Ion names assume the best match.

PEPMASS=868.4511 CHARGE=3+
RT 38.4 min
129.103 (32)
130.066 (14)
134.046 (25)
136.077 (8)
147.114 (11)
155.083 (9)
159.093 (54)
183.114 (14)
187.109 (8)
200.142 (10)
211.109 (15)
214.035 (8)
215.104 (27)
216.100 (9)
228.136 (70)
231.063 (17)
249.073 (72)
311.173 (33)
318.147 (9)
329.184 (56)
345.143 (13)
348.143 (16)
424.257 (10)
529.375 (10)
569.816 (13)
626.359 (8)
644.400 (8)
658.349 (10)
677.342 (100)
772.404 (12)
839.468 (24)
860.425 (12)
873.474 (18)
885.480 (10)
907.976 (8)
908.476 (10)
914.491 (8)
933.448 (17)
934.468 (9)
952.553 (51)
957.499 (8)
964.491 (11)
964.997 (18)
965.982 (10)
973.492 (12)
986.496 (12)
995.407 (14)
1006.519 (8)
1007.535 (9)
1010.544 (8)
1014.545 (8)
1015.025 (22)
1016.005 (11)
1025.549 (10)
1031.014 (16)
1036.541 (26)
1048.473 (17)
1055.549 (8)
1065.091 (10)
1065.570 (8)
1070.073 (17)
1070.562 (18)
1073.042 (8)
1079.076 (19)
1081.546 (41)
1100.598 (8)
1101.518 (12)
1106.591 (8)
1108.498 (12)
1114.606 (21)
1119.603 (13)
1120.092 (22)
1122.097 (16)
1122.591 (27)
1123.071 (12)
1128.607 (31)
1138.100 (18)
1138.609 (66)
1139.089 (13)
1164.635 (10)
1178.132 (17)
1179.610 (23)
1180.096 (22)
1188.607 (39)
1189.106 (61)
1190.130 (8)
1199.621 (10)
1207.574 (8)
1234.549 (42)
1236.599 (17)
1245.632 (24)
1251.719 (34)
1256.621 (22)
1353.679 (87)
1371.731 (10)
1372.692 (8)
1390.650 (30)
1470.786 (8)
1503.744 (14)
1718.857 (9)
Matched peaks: 134.05 is y1, 249.07 is y2, 348.14 is y3, 933.45 is y8, 1048.47 is y9, 1234.55 is y10, 1390.65 is y12, 1503.74 is y13, 1718.86 is y15, 973.49 is y17++, 1031.01 is y18++, 1081.55 is y19++, 1138.10 is y20++, 1188.61 is y21++, 1245.63 is y22++, 228.14 is b2, 329.18 is b3, 658.35 is b6, 885.48 is b8, 1100.60 is b10, 1079.08 is b19++, 1128.61 is b20++, 1178.13 is b21++, 231.06 is y2-H2O, 964.49 is y17-H2O++, 965.00 is y17-NH3++, 1073.04 is y19-NH3++, 1179.61 is y21-H2O++, 1180.10 is y21-NH3++, 1236.60 is y22-H2O++, 211.11 is b2-NH3, 311.17 is b3-H2O, 424.26 is b4-H2O, 1070.07 is b19-H2O++, 1070.56 is b19-NH3++, 1119.60 is b20-H2O++, 1120.09 is b20-NH3++, 200.14 is a2, 187.11 is int. VS, 215.10 is int. VD, 216.10 is int. NT, 345.14 is int. TDQ, 159.09 is W immonium, 1189.11 is y21++ 13C
Sequences that fit:
1. INTLTDQVSKLGVWDRWGSVVDD [secure, 99%]
PTMs: none | Elemental formula: C115H179N31O38 | Matched intensity: 52% | Backbone bonds with an ion: 16 of 22 | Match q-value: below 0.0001 | Source protein: Methyl-viologen-reducing hydrogenase, delta subunit (DEACI_4126, A0A8S0VYR2) | Taxon: Acididesulfobacillus acetoxydans
Probably mixed in: IKGTNPDLIWLPGYYNDDGLIVK [z=3] - 147.11 is y1, 529.38 is y5, 644.40 is y6, 839.47 is b8, 873.47 is y8, 952.55 is b9, 1036.54 is y9, 1251.72 is b11, 1256.62 is y11, 1353.68 is y12

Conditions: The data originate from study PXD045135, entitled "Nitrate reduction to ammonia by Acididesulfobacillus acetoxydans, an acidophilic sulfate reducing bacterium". Biological source: Acididesulfobacillus acetoxydans. The peptides result from digestion with trypsin. The peptide ions were fragmented by HCD; the mass spectrometer was Orbitrap Exploris 480.